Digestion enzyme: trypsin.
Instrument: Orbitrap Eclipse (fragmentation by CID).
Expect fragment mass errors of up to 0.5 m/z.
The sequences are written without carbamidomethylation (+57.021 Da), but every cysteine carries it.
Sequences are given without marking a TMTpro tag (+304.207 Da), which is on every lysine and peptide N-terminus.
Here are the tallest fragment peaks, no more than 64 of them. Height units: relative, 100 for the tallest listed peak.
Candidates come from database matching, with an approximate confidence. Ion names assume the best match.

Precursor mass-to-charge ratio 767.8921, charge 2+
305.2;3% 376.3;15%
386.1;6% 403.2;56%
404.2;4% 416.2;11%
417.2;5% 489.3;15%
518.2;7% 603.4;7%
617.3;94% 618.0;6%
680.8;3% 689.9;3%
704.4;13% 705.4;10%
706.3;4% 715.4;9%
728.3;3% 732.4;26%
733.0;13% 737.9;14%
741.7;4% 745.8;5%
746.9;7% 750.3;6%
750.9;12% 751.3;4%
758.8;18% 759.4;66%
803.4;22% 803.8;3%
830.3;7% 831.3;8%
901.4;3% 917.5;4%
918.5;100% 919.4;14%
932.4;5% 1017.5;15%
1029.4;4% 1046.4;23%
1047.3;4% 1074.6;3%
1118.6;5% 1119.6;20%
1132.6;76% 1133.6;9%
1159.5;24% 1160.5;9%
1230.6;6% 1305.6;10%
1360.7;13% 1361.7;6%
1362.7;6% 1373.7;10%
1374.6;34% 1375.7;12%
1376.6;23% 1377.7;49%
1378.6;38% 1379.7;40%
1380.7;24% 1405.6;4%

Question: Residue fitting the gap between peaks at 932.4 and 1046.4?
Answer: The gap equals 114.0 and corresponds to asparagine (N), which has a residue mass of 114.0.

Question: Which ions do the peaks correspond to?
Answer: [(376.3, "b1"), (403.2, "y3"), (404.2, "y3 13C"), (489.3, "b2"), (518.2, "y4"), (603.4, "b3"), (617.3, "y5"), (704.4, "a4"), (715.4, "b4-NH3"), (732.4, "b4 or y6"), (758.8, "p-H2O 2+"), (803.4, "y7"), (901.4, "b6-NH3"), (918.5, "b6"), (919.4, "b6 13C"), (932.4, "y8"), (1017.5, "b7"), (1029.4, "y9-NH3"), (1046.4, "y9"), (1047.3, "y9 13C"), (1132.6, "b8"), (1133.6, "b8 13C"), (1159.5, "y10"), (1160.5, "y10 13C"), (1360.7, "b10"), (1361.7, "b10 13C")]

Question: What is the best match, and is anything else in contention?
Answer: ALNEADVDNNR
P(correct): 99%

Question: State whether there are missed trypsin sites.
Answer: No, none.